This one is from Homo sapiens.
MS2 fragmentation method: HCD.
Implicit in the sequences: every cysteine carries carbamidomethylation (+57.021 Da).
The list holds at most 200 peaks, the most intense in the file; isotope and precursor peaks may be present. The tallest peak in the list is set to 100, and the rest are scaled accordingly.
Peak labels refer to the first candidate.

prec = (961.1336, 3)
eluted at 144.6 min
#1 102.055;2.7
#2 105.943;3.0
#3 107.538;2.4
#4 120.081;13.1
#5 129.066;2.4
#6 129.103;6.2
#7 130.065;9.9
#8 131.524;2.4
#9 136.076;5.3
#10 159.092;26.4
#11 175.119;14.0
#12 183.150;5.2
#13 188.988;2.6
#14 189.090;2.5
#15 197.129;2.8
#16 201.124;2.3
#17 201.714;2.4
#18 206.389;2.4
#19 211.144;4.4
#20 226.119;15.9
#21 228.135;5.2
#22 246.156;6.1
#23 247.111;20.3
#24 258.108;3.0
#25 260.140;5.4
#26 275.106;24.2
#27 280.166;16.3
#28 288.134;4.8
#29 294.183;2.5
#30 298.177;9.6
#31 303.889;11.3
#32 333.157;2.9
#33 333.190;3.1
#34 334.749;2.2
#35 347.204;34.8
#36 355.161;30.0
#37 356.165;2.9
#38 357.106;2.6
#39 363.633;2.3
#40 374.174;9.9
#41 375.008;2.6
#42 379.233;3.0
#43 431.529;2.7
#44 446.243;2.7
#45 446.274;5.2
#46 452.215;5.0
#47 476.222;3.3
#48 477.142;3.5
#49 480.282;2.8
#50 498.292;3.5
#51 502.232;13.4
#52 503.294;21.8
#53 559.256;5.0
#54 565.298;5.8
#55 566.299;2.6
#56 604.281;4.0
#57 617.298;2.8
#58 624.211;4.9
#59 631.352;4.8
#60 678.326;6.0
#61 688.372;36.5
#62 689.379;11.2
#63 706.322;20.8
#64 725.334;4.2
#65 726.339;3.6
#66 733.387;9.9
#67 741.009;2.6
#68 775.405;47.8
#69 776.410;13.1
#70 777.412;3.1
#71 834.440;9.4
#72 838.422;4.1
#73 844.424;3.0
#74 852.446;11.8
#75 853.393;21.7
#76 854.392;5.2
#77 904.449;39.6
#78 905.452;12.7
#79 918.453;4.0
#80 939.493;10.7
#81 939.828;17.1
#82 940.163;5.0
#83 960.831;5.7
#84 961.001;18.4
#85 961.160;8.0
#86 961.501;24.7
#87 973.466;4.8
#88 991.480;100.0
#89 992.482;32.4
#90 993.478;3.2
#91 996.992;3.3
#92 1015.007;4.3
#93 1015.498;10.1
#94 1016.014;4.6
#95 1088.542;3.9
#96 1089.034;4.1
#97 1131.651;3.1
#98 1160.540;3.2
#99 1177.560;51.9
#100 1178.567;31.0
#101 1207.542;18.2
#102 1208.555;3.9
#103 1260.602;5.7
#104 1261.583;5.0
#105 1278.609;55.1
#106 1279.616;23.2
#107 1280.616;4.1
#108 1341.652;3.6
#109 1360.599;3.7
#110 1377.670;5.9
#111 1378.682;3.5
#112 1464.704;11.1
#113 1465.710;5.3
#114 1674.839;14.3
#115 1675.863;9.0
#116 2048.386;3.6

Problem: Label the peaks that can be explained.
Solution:
* 102.055 = Imm-E
* 120.081 = Imm-F
* 159.092 = Imm-W
* 175.119 = y1
* 183.150 = int PL-CO
* 201.124 = int LS
* 211.144 = int PL
* 226.119 = int PQ
* 246.156 = y2
* 258.108 = int QE
* 260.140 = int TW-CO
* 280.166 = int PLS-H2O
* 288.134 = int TW
* 298.177 = int PLS
* 347.204 = y3
* 355.161 = int PQE
* 356.165 = int PQE isotope
* 446.274 = y4
* 452.215 = int PQEP
* 498.292 = int PLSVT
* 502.232 = b4
* 503.294 = y5
* 559.256 = b5
* 565.298 = int PQEPL
* 566.299 = int PQEPL isotope
* 631.352 = y6
* 678.326 = a6
* 688.372 = y7
* 689.379 = y7 isotope
* 706.322 = b6
* 775.405 = y8
* 776.410 = y8 isotope
* 777.412 = y8 2nd isotope
* 853.393 = b7
* 854.392 = b7 isotope
* 904.449 = y9
* 905.452 = y9 isotope
* 973.466 = y10-H2O
* 991.480 = y10
* 992.482 = y10 isotope
* 993.478 = y10 2nd isotope
* 1015.007 = y19++
* 1088.542 = y20++
* 1089.034 = y20++ isotope
* 1160.540 = y11-NH3
* 1177.560 = y11
* 1178.567 = y11 isotope
* 1207.542 = b10
* 1208.555 = b10 isotope
* 1260.602 = y12-H2O
* 1261.583 = y12-NH3
* 1278.609 = y12
* 1279.616 = y12 isotope
* 1280.616 = y12 2nd isotope
* 1377.670 = y13
* 1378.682 = y13 isotope
* 1464.704 = y14
* 1465.710 = y14 isotope
* 1674.839 = y16

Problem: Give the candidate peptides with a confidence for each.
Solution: CLVQ[Deamidated]GFFPQEPLSVTWSESGQGVTAR
ID confidence: 0.99

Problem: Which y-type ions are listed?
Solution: y1, y2, y3, y4, y5, y6, y7, y8, y9, y10, y11, y12, y13, y14, y16, y19 and y20.